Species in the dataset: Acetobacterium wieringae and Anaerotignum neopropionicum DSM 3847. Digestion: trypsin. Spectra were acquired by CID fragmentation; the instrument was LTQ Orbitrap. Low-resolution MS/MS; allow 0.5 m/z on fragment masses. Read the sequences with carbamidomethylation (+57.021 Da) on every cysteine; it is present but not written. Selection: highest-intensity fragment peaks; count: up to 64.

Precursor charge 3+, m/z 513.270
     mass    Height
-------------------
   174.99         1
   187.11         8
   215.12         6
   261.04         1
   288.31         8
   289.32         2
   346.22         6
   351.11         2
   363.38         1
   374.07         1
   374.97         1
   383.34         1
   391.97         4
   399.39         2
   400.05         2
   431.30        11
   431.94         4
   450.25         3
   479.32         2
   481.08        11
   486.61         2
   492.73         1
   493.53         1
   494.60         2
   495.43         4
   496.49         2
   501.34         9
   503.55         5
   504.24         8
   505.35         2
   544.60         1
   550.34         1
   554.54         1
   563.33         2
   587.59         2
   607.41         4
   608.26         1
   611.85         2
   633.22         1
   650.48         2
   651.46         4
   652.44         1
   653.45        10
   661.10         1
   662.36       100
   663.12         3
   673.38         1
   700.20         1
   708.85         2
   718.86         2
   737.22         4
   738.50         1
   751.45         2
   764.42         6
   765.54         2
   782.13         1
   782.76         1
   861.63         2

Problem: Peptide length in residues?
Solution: It contains 14 residues.

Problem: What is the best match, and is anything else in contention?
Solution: TITDKVETSLSSEK
How sure: high, 99%

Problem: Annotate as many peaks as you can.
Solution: a2+ = 187.11, b2+ = 215.12, a3+ = 288.31, y3-NH3+ = 346.22, b4+ = 431.30, y4+ = 450.25, b9-H2O++ = 479.32, y9-H2O++ = 481.08, y12-H2O++ = 653.45, y12++ = 662.36